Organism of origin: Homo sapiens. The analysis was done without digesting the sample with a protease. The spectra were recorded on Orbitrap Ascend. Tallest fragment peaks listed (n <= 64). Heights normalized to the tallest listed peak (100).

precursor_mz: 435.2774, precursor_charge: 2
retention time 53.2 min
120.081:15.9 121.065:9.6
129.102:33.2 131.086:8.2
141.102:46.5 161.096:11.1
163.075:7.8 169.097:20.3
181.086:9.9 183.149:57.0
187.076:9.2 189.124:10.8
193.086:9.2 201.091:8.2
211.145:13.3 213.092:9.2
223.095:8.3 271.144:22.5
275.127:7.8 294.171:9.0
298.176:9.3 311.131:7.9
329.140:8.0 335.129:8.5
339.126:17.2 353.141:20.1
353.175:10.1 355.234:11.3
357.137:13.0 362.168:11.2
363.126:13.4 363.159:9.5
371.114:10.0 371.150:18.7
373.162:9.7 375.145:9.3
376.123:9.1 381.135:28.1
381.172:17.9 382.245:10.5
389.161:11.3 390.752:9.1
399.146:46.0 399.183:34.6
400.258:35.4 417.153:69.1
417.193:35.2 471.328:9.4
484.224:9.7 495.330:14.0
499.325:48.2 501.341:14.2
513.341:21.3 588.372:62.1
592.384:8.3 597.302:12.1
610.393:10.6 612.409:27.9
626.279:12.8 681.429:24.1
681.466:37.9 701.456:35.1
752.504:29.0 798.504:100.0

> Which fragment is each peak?
141.102 (a2) | 169.097 (b2) | 189.124 (y2) | 298.176 (internal PIS) | 390.752 (b8^2) | 400.258 (internal ISAK) | 501.341 (y5) | 588.372 (y6) | 610.393 (internal PISAKL) | 681.429 (b7) | 701.456 (y7) | 798.504 (y8)

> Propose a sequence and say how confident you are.
APISAKLVA 98%

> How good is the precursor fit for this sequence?
theoretical_mz=435.2764; error=+2.3 ppm.

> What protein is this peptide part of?
Ribose-phosphate pyrophosphokinase 1 (PRPS1, P60891), residues 105 to 113; it is shared, with other genes numbering 1.

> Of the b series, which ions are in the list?
b2, b7 and b8.